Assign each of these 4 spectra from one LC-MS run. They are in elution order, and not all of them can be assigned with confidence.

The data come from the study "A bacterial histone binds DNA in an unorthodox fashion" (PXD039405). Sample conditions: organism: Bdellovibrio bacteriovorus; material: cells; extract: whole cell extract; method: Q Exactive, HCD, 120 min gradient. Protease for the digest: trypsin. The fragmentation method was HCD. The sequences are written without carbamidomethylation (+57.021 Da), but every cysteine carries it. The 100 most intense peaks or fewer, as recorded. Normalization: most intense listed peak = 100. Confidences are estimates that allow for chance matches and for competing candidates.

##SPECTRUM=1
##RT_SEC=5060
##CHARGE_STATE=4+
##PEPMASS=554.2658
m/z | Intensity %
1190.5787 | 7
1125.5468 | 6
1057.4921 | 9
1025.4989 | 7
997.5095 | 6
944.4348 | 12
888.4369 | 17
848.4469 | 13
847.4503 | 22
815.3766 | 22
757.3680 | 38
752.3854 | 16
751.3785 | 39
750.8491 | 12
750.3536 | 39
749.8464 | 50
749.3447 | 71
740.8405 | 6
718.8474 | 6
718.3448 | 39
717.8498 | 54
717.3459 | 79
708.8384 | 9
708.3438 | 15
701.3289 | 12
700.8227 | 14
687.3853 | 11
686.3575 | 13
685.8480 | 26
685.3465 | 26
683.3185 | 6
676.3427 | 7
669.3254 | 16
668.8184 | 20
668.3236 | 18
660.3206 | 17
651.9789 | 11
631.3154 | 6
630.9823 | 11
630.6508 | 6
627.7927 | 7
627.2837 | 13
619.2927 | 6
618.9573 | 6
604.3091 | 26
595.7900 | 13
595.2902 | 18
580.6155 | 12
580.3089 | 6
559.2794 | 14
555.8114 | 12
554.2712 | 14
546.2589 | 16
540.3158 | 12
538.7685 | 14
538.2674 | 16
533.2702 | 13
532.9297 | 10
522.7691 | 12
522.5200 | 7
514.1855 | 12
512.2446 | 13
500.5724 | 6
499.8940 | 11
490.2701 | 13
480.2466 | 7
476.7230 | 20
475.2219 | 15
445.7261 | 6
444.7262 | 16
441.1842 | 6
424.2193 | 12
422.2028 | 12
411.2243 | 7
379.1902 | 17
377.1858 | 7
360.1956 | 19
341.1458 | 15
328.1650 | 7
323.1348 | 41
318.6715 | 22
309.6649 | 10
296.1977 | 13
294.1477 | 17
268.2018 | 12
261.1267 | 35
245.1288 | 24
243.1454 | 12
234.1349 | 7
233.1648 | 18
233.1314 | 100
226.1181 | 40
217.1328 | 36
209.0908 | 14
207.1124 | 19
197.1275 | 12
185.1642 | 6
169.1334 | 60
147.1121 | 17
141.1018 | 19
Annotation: 233.1314 (a2), 717.3459 (b6), 749.3447 (y12^2), 749.8464 (y12^2 M+1), 750.3536 (y12^2 M+2), 718.3448 (b6 M+1), 261.1267 (b2), 815.3766 (y6), 476.7230 (y7^2), 360.1956 (b3), 668.3236 (y5), 147.1121 (y1), 538.2674 (p-64^4), 546.2589 (internal PFTEA), 475.2219 (b4), 700.8227 (y11^2), 512.2446 (y8^2), 296.1977 (b3-64), 627.2837 (y10^2), 750.8491 (y12^2 M+3), 197.1275 (b2-64), 580.6155 (y14^3), 701.3289 (y11^2 M+1), 522.7691 (b9-18^2), 651.9789 (y16^3), 499.8940 (y12^3), 234.1349 (a2 M+1), 411.2243 (b4-64), 1025.4989 (y17-17^2), 618.9573 (y15^3), 441.1842 (y3), 619.2927 (y15^3 M+1), 683.3185 (internal PFTEAH), 740.8405 (y12-17^2)
Best candidate: M[Oxidation]LVDNKPFTEAHFNLM[Dioxidation]MK
Probability: 0.50
Competing matches: M[Oxidation]LVDNKPFTEAHFNLMM[Dioxidation]K (prob. 0.40)
Protein match: Uncharacterized protein (B9G79_15205, A0A1Z3NBF5); Species: Bdellovibrio bacteriovorus

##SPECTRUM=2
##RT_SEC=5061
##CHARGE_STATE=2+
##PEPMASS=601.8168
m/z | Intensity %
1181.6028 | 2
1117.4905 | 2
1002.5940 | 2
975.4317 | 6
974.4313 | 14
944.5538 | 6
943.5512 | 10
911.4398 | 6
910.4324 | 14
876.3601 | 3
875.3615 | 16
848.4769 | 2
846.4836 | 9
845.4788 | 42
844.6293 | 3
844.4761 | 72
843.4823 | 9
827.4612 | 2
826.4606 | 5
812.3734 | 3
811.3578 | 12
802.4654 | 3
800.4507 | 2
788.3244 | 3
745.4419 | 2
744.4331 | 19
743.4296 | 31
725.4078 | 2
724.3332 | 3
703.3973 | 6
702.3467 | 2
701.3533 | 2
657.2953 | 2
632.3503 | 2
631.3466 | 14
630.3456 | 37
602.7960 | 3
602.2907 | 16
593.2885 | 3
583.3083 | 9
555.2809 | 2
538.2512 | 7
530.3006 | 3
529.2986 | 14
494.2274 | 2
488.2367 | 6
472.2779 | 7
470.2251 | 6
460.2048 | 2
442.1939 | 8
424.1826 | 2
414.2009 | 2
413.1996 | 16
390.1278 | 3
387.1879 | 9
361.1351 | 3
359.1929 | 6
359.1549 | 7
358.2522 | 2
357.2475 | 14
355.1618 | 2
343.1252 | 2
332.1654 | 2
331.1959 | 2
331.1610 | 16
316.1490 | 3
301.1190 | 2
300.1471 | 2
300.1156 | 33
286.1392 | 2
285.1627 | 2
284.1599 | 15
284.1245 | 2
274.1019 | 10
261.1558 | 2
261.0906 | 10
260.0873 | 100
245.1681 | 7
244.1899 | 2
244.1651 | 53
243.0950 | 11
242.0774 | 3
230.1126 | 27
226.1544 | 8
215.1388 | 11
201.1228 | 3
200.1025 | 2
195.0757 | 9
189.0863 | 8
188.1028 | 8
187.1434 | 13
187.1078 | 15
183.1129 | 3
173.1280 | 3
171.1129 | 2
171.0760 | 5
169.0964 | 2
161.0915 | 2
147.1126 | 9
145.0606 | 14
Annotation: 260.0873 (b3), 844.4761 (y8), 244.1651 (y2), 845.4788 (y8 M+1), 630.3456 (y6), 743.4296 (y7), 744.4331 (y7 M+1), 331.1610 (a4), 145.0606 (b2), 529.2986 (y5), 631.3466 (y6 M+1), 357.2475 (y3), 187.1434 (internal TL-28), 215.1388 (internal TL), 261.0906 (b3 M+1), 274.1019 (internal TGD), 943.5512 (y9), 846.4836 (y8 M+2), 147.1126 (y1), 387.1879 (internal LTGD), 226.1544 (y2-18), 442.1939 (b5-18), 245.1681 (y2 M+1), 472.2779 (y4), 359.1549 (b4), 944.5538 (y9 M+1), 826.4606 (y8-18), 201.1228 (internal VT), 173.1280 (internal VT-28), 316.1490 (internal DVT), 530.3006 (y5 M+1), 242.0774 (b3-18), 183.1129 (internal VT-18), 745.4419 (y7 M+2), 632.3503 (y6 M+2), 332.1654 (a4 M+1), 460.2048 (b5), 286.1392 (internal GDL), 555.2809 (b6-18), 358.2522 (y3 M+1), 827.4612 (y8-18 M+1)
Best candidate: SGDVTLTGDLPK
Probability: 0.99
Competing matches: none found
Protein match: Uncharacterized protein (Bd0498, Q6MQH0); Species: Bdellovibrio bacteriovorus

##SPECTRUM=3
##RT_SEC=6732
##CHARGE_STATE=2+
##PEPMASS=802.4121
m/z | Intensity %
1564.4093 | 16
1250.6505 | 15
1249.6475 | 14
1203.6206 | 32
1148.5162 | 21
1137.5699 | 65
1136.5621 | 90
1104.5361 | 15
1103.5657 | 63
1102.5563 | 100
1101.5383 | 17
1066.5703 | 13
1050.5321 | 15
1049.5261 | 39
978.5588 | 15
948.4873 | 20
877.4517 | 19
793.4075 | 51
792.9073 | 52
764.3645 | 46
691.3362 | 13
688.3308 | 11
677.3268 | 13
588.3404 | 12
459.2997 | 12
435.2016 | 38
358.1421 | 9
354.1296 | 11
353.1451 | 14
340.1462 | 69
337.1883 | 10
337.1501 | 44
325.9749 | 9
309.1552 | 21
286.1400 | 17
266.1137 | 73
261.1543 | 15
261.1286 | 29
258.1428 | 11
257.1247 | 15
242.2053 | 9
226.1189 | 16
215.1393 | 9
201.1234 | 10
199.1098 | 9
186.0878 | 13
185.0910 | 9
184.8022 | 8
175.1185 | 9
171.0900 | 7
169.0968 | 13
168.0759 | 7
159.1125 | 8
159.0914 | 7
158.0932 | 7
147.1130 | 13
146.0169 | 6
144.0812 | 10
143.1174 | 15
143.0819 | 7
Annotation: 1136.5621 (y10), 266.1137 (b3-17), 1137.5699 (y10 M+1), 792.9073 (p-18^2), 793.4075 (p-18^2 M+1), 764.3645 (y6), 337.1501 (b4-17), 1049.5261 (y9), 435.2016 (y3), 948.4873 (y8), 877.4517 (y7), 226.1189 (internal GPA), 1050.5321 (y9 M+1), 1250.6505 (y11 M+1), 1249.6475 (y11), 677.3268 (y5), 147.1130 (y1), 169.0968 (internal PA), 186.0878 (b2), 258.1428 (y2-17), 201.1234 (internal LS), 158.0932 (a2), 168.0759 (b2-18)
Best candidate: QGPALSTALSELCQK with an M+1 precursor
Probability: 0.99
Competing matches: none found
Protein match: Putative siderophore biosynthesis protein IucC (iucC, Q6MMQ2); Species: Bdellovibrio bacteriovorus

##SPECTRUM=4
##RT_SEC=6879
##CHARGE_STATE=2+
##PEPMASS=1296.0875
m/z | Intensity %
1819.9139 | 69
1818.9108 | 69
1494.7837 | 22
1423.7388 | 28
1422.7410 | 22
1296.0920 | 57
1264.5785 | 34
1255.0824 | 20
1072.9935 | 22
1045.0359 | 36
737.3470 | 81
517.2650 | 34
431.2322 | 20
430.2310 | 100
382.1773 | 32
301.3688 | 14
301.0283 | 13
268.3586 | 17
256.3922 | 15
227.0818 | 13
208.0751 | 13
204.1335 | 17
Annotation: 430.2310 (y4), 737.3470 (y7), 517.2650 (y5), 382.1773 (b3), 431.2322 (y4 M+1), 204.1335 (y2)
Best candidate: AFYAEYTAYHTM[Oxidation]FGAIGYSPEGK with an M+1 precursor
Probability: 0.60
Competing matches: another sequence or form (prob. 0.40)